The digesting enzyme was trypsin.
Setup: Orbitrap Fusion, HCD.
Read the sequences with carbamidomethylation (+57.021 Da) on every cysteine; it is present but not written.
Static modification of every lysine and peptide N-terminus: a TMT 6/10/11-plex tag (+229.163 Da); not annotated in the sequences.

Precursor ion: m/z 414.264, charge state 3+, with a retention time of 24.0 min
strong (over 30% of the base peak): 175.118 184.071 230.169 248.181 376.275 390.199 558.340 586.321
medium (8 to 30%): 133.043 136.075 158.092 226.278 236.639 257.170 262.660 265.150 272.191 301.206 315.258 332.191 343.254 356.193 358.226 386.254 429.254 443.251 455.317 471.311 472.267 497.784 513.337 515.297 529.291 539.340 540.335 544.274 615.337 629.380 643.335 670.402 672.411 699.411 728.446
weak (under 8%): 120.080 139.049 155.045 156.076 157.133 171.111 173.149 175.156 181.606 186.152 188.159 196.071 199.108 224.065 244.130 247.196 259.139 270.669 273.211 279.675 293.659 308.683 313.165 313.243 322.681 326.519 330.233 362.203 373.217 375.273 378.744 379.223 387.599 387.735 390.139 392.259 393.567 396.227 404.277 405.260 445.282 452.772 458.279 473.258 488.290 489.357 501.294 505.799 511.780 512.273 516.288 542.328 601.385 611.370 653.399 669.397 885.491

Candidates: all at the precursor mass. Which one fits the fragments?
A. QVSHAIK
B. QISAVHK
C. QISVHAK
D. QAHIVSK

B

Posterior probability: 98%
Peak assignments:
y1: 376.275
y2: 513.337
y2²⁺: 257.170
b1: 358.226
b2: 471.311
b3: 558.340
b4: 629.380
b5: 728.446
b3-H2O: 540.335
b4-H2O: 611.370
a1: 330.233
a4: 601.385
cleaved tag: 230.169